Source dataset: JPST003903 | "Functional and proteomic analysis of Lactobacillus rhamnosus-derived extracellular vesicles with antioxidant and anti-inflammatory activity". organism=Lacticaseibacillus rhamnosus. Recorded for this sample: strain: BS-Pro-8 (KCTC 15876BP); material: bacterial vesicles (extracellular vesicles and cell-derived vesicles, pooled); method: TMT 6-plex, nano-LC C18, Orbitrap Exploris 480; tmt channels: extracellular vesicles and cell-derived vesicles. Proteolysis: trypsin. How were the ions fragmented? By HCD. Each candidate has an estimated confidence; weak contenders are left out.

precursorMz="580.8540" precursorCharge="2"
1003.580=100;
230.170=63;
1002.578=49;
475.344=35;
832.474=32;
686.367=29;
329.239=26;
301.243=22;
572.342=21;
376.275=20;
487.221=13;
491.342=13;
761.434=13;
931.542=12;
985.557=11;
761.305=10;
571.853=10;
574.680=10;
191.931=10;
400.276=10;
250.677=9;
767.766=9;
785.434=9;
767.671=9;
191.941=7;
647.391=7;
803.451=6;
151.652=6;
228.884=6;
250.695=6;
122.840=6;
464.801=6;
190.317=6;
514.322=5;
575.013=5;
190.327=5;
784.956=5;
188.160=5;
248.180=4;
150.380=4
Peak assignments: y1+ +K(tmt) (376.275); y2+ +V (475.344); y4+ +GD (647.391); y5+ +N (761.434); y6+ +A (832.474); b1+ +(tmt)-V (329.239); b2+ +A (400.276); b3+ +N (514.322); b5+ +GD (686.367); b6+ +V (785.434); a1+ (301.243); precursor-H2O++ (571.853); precursor-NH3++ (572.342); cleaved tag (230.170)
Possible peptides:
- (tmt)-VANGDVK(tmt) (confidence 99%)
Molecular formula: C45[13C]8H91N11[15N]2O15 | Explained intensity: 48% | Residues whose order the peaks leave open: G4-D5